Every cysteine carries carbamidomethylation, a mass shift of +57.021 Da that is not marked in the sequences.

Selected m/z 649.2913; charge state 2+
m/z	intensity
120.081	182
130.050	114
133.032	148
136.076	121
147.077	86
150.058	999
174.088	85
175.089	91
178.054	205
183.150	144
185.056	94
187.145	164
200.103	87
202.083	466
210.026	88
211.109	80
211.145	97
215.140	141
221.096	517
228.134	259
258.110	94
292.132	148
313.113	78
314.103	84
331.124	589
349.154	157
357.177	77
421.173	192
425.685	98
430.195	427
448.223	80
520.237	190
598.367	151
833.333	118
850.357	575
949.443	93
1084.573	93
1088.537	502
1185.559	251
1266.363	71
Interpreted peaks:
136.076  imm Y
150.058  y1
174.088  a2
185.056  b2-NH3
200.103  int(QA)
202.083  b2
221.096  y2
228.134  int(VQ)
258.110  int(QE)
292.132  int(YQ)
313.113  b3-H2O
331.124  b3
349.154  y3
357.177  int(QEV)
421.173  int(YQE)
430.195  b4
448.223  y4
520.237  int(EVYQ)
833.333  b7-NH3
850.357  b7
Best match: NSEVYQEVQAM
Probability: 0.99
Calculated mass: 1296.5656 Da | Precursor mass error: +1.9 ppm | Intensity explained: 65% | Cleavages seen: 7 of 10 | Precursor neutral mass: 1296.568 Da | Termini: one end was not made by the enzyme | Order taken from the database: N1-S2, Y5-E7

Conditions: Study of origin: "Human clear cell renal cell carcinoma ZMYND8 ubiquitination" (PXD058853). The sample was taken from Homo sapiens. The sample: strain: HEK293T; material: cell lysate immunoprecipitate; genotype: overexpression of tagged ZMYND8, ubiquitin and SPOP. Digestion was done with trypsin. The peptides were measured on LTQ Orbitrap Elite. Processing: isotope clusters collapsed and converted to charge 1; other peaks left as measured.